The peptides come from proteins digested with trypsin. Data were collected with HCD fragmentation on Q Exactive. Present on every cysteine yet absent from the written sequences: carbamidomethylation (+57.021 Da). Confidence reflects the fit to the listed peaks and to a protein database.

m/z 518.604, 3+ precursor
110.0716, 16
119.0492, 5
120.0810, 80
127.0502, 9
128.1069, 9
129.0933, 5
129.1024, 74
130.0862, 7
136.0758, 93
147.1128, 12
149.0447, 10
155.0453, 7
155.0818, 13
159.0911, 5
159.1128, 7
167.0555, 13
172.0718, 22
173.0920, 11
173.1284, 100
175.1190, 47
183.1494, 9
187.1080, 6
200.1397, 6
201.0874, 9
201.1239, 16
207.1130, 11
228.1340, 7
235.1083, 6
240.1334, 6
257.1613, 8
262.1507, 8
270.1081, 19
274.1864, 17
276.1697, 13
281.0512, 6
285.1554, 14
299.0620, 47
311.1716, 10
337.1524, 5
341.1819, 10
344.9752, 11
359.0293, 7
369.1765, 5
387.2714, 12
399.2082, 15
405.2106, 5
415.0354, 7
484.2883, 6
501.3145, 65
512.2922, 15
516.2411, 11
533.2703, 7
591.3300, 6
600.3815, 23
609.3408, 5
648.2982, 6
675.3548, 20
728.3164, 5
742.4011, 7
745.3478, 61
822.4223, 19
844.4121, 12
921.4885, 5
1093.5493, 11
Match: SIFSFKVPDQNSGK, probability 99%
PTMs: none; Molecular formula: C70H108N18O22; Theoretical neutral mass: 1552.7886 Da; Explained intensity: 36%; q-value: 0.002
Assignments:
110.0716, 16 "unknown"
119.0492, 5 "unknown"
120.0810, 80 "immonium F"
127.0502, 9 "unknown"
128.1069, 9 "unknown"
129.0933, 5 "unknown"
129.1024, 74 "y1-H2O"
130.0862, 7 "y1-NH3"
136.0758, 93 "unknown"
147.1128, 12 "y1"
149.0447, 10 "unknown"
155.0453, 7 "unknown"
155.0818, 13 "unknown"
159.0911, 5 "unknown"
159.1128, 7 "unknown"
167.0555, 13 "unknown"
172.0718, 22 "unknown"
173.0920, 11 "unknown"
173.1284, 100 "a2"
175.1190, 47 "unknown"
183.1494, 9 "unknown"
187.1080, 6 "y2-NH3"
200.1397, 6 "unknown"
201.0874, 9 "unknown"
201.1239, 16 "b2"
207.1130, 11 "unknown"
228.1340, 7 "unknown"
235.1083, 6 "unknown"
240.1334, 6 "unknown"
257.1613, 8 "unknown"
262.1507, 8 "unknown"
270.1081, 19 "unknown"
274.1864, 17 "unknown"
276.1697, 13 "unknown"
281.0512, 6 "unknown"
285.1554, 14 "unknown"
299.0620, 47 "unknown"
311.1716, 10 "unknown"
337.1524, 5 "unknown"
341.1819, 10 "unknown"
344.9752, 11 "unknown"
359.0293, 7 "unknown"
369.1765, 5 "unknown"
387.2714, 12 "unknown"
399.2082, 15 "unknown"
405.2106, 5 "y4"
415.0354, 7 "unknown"
484.2883, 6 "unknown"
501.3145, 65 "unknown"
512.2922, 15 "unknown"
516.2411, 11 "y5-NH3"
533.2703, 7 "y5"
591.3300, 6 "unknown"
600.3815, 23 "unknown"
609.3408, 5 "unknown"
648.2982, 6 "y6"
675.3548, 20 "unknown"
728.3164, 5 "y7-NH3"
742.4011, 7 "unknown"
745.3478, 61 "y7"
822.4223, 19 "unknown"
844.4121, 12 "y8"
921.4885, 5 "unknown"
1093.5493, 11 "unknown"